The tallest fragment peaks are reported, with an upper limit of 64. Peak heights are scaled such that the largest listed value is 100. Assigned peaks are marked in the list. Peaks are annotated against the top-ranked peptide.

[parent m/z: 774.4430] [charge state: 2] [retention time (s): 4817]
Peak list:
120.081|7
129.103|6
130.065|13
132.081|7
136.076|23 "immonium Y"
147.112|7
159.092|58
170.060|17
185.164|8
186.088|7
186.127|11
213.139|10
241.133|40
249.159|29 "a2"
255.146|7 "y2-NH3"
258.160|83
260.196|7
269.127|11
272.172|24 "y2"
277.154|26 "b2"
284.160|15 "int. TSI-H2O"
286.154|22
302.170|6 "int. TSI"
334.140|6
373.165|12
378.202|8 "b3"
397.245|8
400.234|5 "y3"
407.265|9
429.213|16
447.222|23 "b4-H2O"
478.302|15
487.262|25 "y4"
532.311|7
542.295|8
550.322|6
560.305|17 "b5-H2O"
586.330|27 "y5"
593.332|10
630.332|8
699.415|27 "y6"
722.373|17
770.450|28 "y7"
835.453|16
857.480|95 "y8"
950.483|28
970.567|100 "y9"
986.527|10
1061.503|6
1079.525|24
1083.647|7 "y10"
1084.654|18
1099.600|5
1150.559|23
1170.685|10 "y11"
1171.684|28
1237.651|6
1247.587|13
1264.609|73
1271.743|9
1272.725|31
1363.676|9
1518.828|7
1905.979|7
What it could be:
- LYTSIISALVSQPR (99%)
Mods: none; Precursor error: -0.3 ppm; Intensity explained: 40%; Bonds covered: 11 of 13; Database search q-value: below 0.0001; From protein: CASTOR ACT domain-containing protein (SMACR_06586, A0A8S9A018); Species: Sordaria macrospora
Looks chimeric with: WVNAEDIEDAFLK, 2+, precursor 775.38. Ions: y1 147.112, y2 260.196, b2 286.154, y3 407.265, y4 478.302, y5 593.332, y6 722.373, y7 835.453, y8 950.483, y9 1079.525, y10 1150.559, y11 1264.609, y12 1363.676

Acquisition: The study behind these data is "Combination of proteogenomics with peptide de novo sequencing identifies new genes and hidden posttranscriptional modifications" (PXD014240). The sample comes from Sordaria macrospora. Protein cleavage by trypsin.